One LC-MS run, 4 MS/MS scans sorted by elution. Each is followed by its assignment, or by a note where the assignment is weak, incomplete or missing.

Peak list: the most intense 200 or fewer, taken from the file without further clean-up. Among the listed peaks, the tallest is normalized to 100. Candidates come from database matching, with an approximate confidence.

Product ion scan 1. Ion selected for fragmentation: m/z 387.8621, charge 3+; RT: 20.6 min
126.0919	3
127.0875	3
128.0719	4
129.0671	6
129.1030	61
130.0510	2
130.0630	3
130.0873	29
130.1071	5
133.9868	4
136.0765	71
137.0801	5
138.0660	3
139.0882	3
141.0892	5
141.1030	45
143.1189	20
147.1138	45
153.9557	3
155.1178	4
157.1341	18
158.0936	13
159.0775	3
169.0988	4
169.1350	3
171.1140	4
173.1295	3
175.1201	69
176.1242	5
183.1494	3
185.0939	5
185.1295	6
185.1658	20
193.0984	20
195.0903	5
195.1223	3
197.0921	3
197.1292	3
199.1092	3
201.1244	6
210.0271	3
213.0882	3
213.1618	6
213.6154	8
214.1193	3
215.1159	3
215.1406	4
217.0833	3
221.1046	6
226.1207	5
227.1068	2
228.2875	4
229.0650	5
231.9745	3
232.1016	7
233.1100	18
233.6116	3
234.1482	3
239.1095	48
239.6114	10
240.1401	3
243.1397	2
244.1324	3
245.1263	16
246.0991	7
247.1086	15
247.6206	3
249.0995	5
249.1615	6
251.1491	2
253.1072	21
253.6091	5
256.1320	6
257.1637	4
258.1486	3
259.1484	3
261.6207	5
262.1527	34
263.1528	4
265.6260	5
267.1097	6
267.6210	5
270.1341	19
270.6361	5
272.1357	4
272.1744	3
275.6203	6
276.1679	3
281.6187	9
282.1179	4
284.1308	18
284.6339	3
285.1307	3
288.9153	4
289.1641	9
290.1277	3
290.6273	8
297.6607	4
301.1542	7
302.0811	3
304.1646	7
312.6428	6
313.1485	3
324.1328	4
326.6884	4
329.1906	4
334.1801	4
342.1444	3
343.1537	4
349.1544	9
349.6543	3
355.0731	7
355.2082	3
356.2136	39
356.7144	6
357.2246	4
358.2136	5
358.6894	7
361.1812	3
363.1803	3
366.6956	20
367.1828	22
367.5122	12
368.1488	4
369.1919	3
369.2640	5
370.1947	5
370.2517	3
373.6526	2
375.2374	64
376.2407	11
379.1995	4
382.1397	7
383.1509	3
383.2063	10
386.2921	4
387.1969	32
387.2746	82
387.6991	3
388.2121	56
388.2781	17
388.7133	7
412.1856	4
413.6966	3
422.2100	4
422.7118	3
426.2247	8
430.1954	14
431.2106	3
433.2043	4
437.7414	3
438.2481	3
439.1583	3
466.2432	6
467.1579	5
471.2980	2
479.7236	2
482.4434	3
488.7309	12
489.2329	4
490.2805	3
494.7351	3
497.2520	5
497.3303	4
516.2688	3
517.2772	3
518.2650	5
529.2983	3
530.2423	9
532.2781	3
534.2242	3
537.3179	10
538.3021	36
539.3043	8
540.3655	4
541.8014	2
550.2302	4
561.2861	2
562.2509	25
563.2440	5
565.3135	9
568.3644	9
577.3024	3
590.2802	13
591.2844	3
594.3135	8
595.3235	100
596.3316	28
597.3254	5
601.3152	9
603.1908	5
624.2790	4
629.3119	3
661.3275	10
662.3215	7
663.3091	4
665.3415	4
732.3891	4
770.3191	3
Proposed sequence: K[+57.0215]DEHGYISR
Match probability: 40%
Other possibilities: [+57.0215]-KDEHGYISR 30%
Same sequence; the site is what is uncertain.
Assigned peaks, taking the likeliest candidate: Y immonium = 136.0765; Y immonium isotope = 137.0801; y1-NH3 = 158.0936; y1 = 175.1201; y1 isotope = 176.1242; y2-NH3 = 245.1263; y2 = 262.1527; b4-NH3 2+ = 275.6203; b4 2+ = 284.1308; b4 2+ isotope = 284.6339; b2 = 301.1542; b5 2+ = 312.6428; int. EHG = 324.1328; int. GYI = 334.1801; y3-H2O = 357.2246; y3-NH3 = 358.2136; y6 2+ = 366.6956; y3 = 375.2374; y3 isotope = 376.2407; int. DEH = 382.1397; b3-H2O = 412.1856; y7-H2O 2+ = 422.2100; y7-H2O 2+ isotope = 422.7118; b3 = 430.1954; int. DEHG = 439.1583; y8-H2O 2+ = 479.7236; y8 2+ = 488.7309; y8 2+ isotope = 489.2329; y4 = 538.3021; y4 isotope = 539.3043; b4-NH3 = 550.2302; y5 = 595.3235; y5 isotope = 596.3316; b5 = 624.2790; y6 = 732.3891; b6-NH3 = 770.3191

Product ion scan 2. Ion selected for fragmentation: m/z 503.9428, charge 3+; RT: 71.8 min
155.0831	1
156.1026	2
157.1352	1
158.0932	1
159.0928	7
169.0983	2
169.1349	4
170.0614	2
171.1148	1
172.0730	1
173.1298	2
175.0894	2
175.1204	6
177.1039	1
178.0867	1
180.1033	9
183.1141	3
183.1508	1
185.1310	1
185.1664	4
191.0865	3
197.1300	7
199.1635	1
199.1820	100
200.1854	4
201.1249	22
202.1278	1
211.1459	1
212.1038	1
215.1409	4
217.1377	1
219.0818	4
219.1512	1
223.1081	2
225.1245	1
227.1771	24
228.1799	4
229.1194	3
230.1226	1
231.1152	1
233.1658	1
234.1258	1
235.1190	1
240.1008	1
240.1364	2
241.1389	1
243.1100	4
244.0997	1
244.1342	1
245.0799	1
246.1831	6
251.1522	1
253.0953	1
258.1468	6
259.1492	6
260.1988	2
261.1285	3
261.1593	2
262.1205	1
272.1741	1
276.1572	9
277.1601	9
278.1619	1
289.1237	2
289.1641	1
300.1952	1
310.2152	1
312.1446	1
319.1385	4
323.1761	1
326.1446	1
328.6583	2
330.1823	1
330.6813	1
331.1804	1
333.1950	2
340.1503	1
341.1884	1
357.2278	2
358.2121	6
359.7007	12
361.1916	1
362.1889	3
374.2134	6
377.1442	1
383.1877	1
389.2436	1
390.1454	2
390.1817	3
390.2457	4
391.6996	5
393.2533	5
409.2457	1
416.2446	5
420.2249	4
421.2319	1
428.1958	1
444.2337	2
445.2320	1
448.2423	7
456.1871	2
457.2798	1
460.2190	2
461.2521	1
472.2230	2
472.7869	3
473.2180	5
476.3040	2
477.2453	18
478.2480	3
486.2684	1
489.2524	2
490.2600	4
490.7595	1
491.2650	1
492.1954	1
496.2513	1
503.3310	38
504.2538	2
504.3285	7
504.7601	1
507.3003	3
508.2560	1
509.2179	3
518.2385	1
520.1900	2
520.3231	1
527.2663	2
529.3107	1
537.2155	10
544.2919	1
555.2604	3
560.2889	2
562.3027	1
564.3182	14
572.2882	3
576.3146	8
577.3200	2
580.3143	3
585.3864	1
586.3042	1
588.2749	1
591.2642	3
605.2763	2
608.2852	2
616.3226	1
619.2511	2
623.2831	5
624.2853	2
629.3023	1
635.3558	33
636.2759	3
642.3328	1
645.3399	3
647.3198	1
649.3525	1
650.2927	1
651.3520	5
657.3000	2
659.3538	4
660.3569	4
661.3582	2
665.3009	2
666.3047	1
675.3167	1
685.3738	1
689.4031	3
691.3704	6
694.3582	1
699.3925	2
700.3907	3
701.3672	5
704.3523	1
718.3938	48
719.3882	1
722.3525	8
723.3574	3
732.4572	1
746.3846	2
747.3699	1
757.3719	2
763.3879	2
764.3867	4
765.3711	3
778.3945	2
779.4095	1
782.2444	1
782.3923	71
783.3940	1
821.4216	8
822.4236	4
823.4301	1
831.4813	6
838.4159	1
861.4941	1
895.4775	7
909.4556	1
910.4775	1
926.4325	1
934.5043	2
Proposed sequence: [+42.0106]-SQIHDVVLVGGSTR
Match probability: 40%
Assigned peaks: y1-NH3 = 158.0932; y1 = 175.1204; b2-H2O = 240.1008; b5 2+ = 312.1446; y4 = 420.2249; y4 isotope = 421.2319; y5-NH3 = 460.2190; y5 = 477.2453; y5 isotope = 478.2480; b4 = 508.2560; y6 = 576.3146; y6 isotope = 577.3200; b5-H2O = 605.2763; b5 = 623.2831; b5 isotope = 624.2853; b13-H2O 2+ = 659.3538; y7 = 689.4031; a6 = 694.3582; b6 = 722.3525; b6 isotope = 723.3574; b7 = 821.4216; b7 isotope = 822.4236; b7 2nd isotope = 823.4301; b8 = 934.5043

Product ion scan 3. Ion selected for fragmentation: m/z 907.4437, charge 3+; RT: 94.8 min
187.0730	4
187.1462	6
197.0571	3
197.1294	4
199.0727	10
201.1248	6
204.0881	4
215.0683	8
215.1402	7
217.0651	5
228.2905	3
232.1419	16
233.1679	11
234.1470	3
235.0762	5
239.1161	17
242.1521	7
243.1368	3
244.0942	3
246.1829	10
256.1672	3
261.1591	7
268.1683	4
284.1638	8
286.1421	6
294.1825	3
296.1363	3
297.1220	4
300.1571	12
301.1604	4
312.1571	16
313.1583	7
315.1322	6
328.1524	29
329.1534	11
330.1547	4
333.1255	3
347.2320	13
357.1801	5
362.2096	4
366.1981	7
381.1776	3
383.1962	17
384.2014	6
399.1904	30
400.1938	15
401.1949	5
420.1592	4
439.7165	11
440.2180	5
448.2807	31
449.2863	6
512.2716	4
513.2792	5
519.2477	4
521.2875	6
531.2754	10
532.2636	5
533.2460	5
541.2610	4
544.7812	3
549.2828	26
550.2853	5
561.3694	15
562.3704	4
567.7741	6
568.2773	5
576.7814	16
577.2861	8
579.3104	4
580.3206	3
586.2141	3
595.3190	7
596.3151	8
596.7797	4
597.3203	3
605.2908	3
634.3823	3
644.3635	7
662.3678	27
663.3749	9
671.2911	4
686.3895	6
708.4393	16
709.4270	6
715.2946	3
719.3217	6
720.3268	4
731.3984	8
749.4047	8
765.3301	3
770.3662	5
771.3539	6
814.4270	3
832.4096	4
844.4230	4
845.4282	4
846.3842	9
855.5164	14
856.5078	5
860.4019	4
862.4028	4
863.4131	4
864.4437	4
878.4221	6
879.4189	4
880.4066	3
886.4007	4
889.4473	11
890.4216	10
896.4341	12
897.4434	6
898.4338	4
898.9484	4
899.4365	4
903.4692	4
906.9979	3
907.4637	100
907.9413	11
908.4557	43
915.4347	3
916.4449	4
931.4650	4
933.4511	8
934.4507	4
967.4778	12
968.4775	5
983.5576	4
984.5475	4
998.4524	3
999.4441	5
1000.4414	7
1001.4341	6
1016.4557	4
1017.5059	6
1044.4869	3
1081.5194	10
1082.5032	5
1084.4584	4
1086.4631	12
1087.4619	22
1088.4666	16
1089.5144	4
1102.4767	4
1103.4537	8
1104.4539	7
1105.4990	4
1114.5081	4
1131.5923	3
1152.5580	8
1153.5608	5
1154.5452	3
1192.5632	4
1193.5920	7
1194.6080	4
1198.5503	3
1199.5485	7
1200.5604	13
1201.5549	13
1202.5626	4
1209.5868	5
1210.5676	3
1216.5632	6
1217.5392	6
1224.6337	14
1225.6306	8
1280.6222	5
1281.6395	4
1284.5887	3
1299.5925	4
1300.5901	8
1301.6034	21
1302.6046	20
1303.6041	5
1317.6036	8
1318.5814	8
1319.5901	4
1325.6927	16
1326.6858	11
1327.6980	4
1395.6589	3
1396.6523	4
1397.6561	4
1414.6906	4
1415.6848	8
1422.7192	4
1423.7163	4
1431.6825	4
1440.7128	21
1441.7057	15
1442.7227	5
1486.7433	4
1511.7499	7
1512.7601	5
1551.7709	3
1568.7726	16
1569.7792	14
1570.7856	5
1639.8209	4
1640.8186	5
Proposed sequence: HTGPGVLSM[+15.9949]ANAGADTN[-17.0265]GSQFFITTVK
Match probability: 65%
Other possibilities: HTGPGVLSM[+15.9949]ANAGADTNGSQ[-17.0265]FFITTVK 5%
Same sequence; the site is what is uncertain.
Assigned peaks, taking the likeliest candidate: b2 = 239.1161; int. GAD = 244.0942; y2 = 246.1829; b3 = 296.1363; int. AGAD = 315.1322; int. M[+15.9949]AN = 333.1255; y3 = 347.2320; int. FIT = 362.2096; b8-H2O 2+ = 366.1981; int. SM[+15.9949]AN = 420.1592; b9-H2O 2+ = 439.7165; b9-H2O 2+ isotope = 440.2180; y4 = 448.2807; y4 isotope = 449.2863; a6 = 521.2875; b6-H2O = 531.2754; b11-H2O 2+ = 532.2636; b11 2+ = 541.2610; b6 = 549.2828; b6 isotope = 550.2853; y5 = 561.3694; y5 isotope = 562.3704; b12-H2O 2+ = 567.7741; b12-H2O 2+ isotope = 568.2773; b12 2+ = 576.7814; b12 2+ isotope = 577.2861; b13-NH3 2+ = 596.7797; b13 2+ = 605.2908; b7-H2O = 644.3635; b7 = 662.3678; b7 isotope = 663.3749; y6 = 708.4393; b8-H2O = 731.3984; b8 = 749.4047; b9-H2O = 878.4221; b9-H2O isotope = 879.4189; b9 = 896.4341; b9 isotope = 897.4434; b10 = 967.4778; b10 isotope = 968.4775; y8 = 983.5576; b11 = 1081.5194; b12 = 1152.5580; b12 isotope = 1153.5608; b13-NH3 = 1192.5632; b13 = 1209.5868; y11 = 1224.6337; y11 isotope = 1225.6306; b14 = 1280.6222; y12 = 1325.6927; y12 isotope = 1326.6858; y12 2nd isotope = 1327.6980; b15 = 1395.6589; b15 isotope = 1396.6523; b15 2nd isotope = 1397.6561; y13 = 1440.7128; y13 isotope = 1441.7057; y14 = 1511.7499; y14 isotope = 1512.7601; y15 = 1568.7726; y15 isotope = 1569.7792; y15 2nd isotope = 1570.7856; y16 = 1639.8209; y16 isotope = 1640.8186

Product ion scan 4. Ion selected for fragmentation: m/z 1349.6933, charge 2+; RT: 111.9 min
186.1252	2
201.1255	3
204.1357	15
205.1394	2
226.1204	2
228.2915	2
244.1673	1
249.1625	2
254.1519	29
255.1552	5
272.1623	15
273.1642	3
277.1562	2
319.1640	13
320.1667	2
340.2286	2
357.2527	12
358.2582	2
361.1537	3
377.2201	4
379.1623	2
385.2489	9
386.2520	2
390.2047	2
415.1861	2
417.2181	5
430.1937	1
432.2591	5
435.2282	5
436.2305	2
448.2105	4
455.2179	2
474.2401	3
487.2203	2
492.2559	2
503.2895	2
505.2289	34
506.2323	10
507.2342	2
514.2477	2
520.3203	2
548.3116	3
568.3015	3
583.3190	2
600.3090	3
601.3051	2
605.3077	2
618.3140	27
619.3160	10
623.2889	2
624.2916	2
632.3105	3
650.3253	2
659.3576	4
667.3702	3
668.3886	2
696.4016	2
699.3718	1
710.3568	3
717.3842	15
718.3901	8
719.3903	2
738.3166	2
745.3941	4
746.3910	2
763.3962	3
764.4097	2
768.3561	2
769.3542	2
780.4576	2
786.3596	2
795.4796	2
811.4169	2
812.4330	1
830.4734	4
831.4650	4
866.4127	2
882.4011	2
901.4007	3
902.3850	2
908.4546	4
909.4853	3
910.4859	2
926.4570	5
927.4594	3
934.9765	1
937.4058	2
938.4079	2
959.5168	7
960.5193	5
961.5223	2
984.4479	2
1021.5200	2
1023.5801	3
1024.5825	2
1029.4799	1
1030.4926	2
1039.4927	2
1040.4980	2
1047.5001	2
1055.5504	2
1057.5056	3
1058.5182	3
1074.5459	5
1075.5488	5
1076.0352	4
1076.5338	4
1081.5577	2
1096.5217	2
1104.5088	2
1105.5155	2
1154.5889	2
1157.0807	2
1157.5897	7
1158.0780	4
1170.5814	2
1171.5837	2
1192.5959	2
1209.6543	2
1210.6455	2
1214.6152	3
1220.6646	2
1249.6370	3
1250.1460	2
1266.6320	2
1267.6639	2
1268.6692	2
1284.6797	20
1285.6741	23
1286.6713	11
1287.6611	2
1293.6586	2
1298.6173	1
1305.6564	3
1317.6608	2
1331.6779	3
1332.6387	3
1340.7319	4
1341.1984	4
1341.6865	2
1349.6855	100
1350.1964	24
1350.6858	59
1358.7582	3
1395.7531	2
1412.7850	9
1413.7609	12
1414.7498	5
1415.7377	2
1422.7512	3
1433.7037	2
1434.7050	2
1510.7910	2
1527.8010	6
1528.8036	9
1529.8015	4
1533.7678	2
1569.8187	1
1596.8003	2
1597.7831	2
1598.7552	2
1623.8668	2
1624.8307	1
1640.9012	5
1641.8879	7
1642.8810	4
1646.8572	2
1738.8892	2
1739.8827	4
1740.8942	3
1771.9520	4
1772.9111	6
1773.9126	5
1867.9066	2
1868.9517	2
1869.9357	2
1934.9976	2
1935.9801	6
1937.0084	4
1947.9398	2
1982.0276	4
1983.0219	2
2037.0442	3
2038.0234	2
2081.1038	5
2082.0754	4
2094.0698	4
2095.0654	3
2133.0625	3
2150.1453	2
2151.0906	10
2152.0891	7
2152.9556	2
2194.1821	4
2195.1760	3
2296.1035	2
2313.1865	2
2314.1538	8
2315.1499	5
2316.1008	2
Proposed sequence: LSAIYGGTYMLDKPIDEIVLGEDGK as its M+1 isotope
Match probability: 99%
Cleavages seen: 20 of 24; Protein's organism: Bombyx mori; Order not fixed by the main ion series: L1-S2, G6-T8, G24-K25
Assigned peaks: y2-H2O = 186.1252; b2 = 201.1255; y2 = 204.1357; y2 isotope = 205.1394; a3 = 244.1673; int. IY-CO = 249.1625; b3-H2O = 254.1519; b3-H2O isotope = 255.1552; b3 = 272.1623; b3 isotope = 273.1642; int. IY = 277.1562; y3 = 319.1640; y3 isotope = 320.1667; a4 = 357.2527; a4 isotope = 358.2582; int. YGGT = 379.1623; b4 = 385.2489; b4 isotope = 386.2520; int. LGED = 415.1861; y4-H2O = 430.1937; int. SAIY = 435.2282; int. SAIY isotope = 436.2305; y4 = 448.2105; int. PIDE = 455.2179; y5-H2O = 487.2203; y5 = 505.2289; y5 isotope = 506.2323; y5 2nd isotope = 507.2342; a5 = 520.3203; b5 = 548.3116; int. PIDEI = 568.3015; y6-H2O = 600.3090; y6 = 618.3140; y6 isotope = 619.3160; int. PIDEIV = 667.3702; y7-H2O = 699.3718; y7 = 717.3842; y7 isotope = 718.3901; y7 2nd isotope = 719.3903; b8-H2O = 745.3941; b8-H2O isotope = 746.3910; b8 = 763.3962; y14 2+ = 764.4097; b15 2+ = 812.4330; y8 = 830.4734; b9-H2O = 908.4546; b9 = 926.4570; b9 isotope = 927.4594; y9 = 959.5168; y9 isotope = 960.5193; y9 2nd isotope = 961.5223; b10-H2O = 1039.4927; b10-H2O isotope = 1040.4980; b10 = 1057.5056; b10 isotope = 1058.5182; y10 = 1074.5459; y20 2+ = 1075.5488; y21 2+ = 1157.0807; y21 2+ isotope = 1157.5897; b11 = 1170.5814; b11 isotope = 1171.5837; y12-NH3 = 1267.6639; y12-NH3 isotope = 1268.6692; y12 = 1284.6797; y12 isotope = 1285.6741; y12 2nd isotope = 1286.6713; y13-NH3 = 1395.7531; y13 = 1412.7850; b14 = 1510.7910; y14 = 1527.8010; y14 isotope = 1528.8036; y14 2nd isotope = 1529.8015; b15 = 1623.8668; y15 = 1640.9012; b16 = 1738.8892; b16 isotope = 1739.8827; b16 2nd isotope = 1740.8942; y16 = 1771.9520; b17 = 1867.9066; y17 = 1934.9976; y20-NH3 = 2133.0625; y21-NH3 = 2296.1035

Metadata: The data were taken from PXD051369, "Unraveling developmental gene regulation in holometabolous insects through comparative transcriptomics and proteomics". Biological source: Bombyx mori. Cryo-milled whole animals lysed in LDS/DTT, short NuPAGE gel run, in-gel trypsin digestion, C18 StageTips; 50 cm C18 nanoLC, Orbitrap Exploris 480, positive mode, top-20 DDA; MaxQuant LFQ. Enzyme: trypsin. The spectra come from Orbitrap Exploris 480, and fragmentation was by HCD.